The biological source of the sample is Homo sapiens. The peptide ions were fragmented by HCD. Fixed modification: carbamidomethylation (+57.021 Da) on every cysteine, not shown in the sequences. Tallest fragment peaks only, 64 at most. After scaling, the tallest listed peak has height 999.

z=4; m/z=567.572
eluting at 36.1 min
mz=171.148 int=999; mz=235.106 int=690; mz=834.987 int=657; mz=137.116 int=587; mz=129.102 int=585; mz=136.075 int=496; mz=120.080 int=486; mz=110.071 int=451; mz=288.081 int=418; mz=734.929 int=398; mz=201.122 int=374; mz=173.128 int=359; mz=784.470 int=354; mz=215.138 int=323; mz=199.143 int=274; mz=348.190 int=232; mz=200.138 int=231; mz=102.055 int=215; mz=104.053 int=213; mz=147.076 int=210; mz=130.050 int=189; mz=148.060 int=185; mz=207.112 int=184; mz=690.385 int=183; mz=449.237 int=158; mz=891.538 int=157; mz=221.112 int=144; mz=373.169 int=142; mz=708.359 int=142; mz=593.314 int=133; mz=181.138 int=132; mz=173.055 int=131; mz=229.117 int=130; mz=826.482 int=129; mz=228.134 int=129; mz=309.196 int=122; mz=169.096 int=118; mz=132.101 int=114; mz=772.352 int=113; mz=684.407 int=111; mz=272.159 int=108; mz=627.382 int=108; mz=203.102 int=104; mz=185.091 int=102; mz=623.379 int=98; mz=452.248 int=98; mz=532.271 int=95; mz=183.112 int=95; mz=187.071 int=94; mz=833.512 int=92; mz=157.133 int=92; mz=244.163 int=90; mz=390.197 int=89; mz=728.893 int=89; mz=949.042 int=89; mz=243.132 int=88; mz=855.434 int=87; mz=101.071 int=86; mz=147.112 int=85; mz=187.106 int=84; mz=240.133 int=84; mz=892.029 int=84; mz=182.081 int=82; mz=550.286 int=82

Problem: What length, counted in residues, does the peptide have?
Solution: A total of 21 residues.

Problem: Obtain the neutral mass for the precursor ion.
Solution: Neutral mass = 4 × (m/z − 1.00728) = 2266.259 Da.

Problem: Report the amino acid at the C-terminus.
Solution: Lysine (K).

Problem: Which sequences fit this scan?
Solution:
1. VVGDDLTVTNPKRIAKAVNEK	99%

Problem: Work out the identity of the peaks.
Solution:
y1	147.112
y3	390.197
y11^2	627.382
y12^2	684.407
y13^2	734.929
y14^2	784.470
y15^2	834.987
y17^2	949.042
y19^3	690.385
b2	199.143
y1-H2O	129.102
y3-NH3	373.169
y15-NH3^2	826.482
a2	171.148
GDD internal	288.081
immonium E	102.055

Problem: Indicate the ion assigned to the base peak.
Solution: Peak at m/z 171.148, assigned a2: the first 2 residues (VV), charge 1+, minus CO.

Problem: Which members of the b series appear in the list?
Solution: b2.